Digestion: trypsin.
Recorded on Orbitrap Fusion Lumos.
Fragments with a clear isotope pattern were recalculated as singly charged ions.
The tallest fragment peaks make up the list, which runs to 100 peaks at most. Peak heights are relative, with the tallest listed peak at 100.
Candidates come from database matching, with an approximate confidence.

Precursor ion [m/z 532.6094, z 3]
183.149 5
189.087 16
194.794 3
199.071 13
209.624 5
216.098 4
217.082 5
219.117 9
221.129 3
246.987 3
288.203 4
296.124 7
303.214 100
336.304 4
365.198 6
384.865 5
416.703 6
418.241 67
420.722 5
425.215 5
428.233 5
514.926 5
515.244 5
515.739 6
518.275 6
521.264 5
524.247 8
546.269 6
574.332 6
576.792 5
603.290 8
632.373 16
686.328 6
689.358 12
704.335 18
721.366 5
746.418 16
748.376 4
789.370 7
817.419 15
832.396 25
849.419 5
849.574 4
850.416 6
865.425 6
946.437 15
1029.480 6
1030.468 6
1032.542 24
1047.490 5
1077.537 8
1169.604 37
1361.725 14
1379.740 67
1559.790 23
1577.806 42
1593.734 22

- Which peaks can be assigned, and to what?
  y2 +KR (303.214); y3 +N[Deamidated] (418.241); y3++ (209.624); y5 +TI (632.373); y6 +N (746.418); y9 +GTQ (1032.542); y10 +H (1169.604); y11+++ +L (428.233); y12 +P (1379.740); b2 +ES (217.082); y6-NH3++ (365.198); y10-NH3++ (576.792); y12-H2O (1361.725); b2-H2O (199.071); b3-H2O (296.124); b5-H2O (546.269); b6-H2O (603.290); b7-H2O (704.335); b8-H2O (832.396); b8-H2O++ (416.703); b9-H2O (946.437); b10-H2O (1047.490); b10-H2O++ (524.247); a2 (189.087); internal NT (216.098)

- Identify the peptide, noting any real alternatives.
  ESPLHGTQNTIN[Deamidated]KR
Certainty: 0.98